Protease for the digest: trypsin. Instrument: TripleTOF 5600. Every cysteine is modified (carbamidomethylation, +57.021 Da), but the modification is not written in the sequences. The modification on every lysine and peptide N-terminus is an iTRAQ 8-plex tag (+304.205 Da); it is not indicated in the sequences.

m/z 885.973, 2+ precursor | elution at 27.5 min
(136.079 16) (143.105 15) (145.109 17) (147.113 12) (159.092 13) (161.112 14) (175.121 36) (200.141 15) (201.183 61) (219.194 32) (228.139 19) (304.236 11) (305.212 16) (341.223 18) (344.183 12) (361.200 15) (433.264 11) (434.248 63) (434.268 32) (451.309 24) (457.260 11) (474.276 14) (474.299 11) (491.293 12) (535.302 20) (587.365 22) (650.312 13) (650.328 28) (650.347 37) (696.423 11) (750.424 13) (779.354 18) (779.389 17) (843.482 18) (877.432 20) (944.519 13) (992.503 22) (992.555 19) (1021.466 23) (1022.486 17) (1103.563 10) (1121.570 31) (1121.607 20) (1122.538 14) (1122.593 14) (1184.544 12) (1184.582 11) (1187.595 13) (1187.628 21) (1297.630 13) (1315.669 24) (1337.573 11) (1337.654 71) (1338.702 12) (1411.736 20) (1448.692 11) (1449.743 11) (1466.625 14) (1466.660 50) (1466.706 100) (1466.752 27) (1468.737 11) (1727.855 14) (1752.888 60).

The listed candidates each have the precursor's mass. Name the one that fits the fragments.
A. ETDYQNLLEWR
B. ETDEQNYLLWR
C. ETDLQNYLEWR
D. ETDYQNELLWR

B fits best.

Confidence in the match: 99%
Annotation: 136.079 [imm. Y], 159.092 [imm. W], 175.121 [y(1)], 305.212 [intact tag], 361.200 [y(2)], 434.248 [b(1)], 457.260 [y(3)-NH3], 474.276 [y(3)], 535.302 [b(2)], 587.365 [y(4)], 650.328 [b(3)], 750.424 [y(5)], 877.432 [parent-NH3++], 1021.466 [b(6)], 1103.563 [y(8)-H2O], 1121.570 [y(8)], 1184.544 [b(7)], 1297.630 [b(8)], 1337.654 [y(10)]